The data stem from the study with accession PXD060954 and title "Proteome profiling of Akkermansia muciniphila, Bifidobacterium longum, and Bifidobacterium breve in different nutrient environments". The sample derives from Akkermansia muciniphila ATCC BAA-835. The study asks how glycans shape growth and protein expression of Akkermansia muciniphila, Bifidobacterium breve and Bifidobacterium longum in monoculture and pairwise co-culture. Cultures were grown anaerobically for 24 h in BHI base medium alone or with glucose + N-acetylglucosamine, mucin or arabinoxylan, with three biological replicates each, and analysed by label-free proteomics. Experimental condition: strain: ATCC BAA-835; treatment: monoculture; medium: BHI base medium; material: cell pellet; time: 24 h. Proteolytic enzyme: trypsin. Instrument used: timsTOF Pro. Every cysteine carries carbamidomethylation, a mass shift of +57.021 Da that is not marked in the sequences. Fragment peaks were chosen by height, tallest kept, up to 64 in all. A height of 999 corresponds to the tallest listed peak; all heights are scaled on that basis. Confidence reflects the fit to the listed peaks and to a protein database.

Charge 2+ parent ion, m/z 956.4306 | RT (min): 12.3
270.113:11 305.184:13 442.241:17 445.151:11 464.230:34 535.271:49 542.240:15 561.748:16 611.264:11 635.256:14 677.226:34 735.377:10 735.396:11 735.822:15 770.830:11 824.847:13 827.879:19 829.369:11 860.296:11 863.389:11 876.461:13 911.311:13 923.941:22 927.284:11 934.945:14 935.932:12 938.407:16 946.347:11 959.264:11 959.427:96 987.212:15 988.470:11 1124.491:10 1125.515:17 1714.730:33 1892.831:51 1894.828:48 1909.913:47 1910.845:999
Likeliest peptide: DAAGQM[Oxidation]GPYEYSLAHTGK
Match probability: 90%
Mods: oxidation on M6 | Molecular formula: C82H122N22O29S | From protein: Nickel-dependent hydrogenase large subunit (Amuc_2129, B2UPR0) | Position in protein: 525-542 | Measured neutral mass: 1910.847 Da | Stretches of unproven order: D1-A2, G4-E10, Y11-A14, T16-K18
Fragment annotation: 305.18 y3, 442.24 y4, 827.88 y15(2+), 863.39 y16(2+), 876.46 y8, 988.47 y9-17